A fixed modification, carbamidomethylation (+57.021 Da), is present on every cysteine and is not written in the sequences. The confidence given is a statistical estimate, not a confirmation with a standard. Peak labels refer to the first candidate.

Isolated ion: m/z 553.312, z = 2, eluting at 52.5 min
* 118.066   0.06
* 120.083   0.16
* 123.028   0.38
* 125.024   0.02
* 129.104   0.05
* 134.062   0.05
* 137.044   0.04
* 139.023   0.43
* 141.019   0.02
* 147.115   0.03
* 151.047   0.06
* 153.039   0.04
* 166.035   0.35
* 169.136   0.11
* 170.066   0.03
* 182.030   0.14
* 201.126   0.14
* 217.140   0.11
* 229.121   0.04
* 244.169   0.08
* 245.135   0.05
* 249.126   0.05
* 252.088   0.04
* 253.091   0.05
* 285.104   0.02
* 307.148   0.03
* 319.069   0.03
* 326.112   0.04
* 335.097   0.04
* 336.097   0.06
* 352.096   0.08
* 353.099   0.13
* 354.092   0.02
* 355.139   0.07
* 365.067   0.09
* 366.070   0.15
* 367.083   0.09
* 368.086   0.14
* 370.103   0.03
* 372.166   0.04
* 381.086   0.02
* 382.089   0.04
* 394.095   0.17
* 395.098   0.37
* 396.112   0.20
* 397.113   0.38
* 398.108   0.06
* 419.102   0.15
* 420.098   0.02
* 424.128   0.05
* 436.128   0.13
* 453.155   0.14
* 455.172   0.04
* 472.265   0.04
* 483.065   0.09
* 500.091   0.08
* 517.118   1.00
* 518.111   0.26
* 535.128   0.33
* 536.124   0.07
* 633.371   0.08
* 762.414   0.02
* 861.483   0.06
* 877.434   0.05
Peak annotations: F immonium (120.08); y1-18 (129.10); y1 (147.12); a2 (217.14); b2 (245.14); y5 (633.37); y6 (762.41); y7 (861.48)
Candidate: LMVEPIEFK - high
Chemical formula: C52H84N10O14S
Intensity explained: 7%
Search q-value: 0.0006
Neutral mass: 1104.609 Da
Residues whose order the peaks leave open: L1-M2, P5-F8

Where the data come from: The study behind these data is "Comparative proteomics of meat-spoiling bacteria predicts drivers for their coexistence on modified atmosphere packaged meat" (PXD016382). Sample details: material: bacterial cells; medium: meat simulation medium; time: exponential growth phase. The digesting enzyme was trypsin. Recorded with HCD fragmentation (instrument: Q Exactive HF-X).